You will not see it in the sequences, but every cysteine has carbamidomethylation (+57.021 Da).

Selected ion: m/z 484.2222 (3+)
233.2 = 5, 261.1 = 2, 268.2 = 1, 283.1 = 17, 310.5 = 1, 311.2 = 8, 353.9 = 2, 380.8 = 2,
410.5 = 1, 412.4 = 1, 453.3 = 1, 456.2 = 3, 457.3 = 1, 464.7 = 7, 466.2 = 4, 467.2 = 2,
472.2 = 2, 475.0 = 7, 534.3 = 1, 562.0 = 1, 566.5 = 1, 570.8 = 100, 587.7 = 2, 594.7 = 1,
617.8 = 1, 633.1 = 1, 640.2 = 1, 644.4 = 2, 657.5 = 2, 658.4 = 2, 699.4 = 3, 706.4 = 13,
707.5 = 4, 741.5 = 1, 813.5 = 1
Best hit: YFPDWHEAYSK[+8.0142] (55%); something unlisted (45%)
Measured neutral mass: 1449.645 Da
Marked peaks:
y9 2+ 570.8
a2 283.1
b2 311.2
y7 2+ 464.7
y10 2+ 644.4

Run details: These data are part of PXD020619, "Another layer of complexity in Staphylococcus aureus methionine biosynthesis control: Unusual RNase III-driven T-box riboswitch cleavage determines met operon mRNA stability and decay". Organism of origin: Staphylococcus aureus subsp. aureus str. Newman. Conditions of this sample: strain: Newman; material: cells; medium: chemically defined medium without methionine; treatment: methionine addition after methionine deprivation; dose: 10 mM methionine. Proteolysis: trypsin. Fragment tolerance: 0.5 m/z.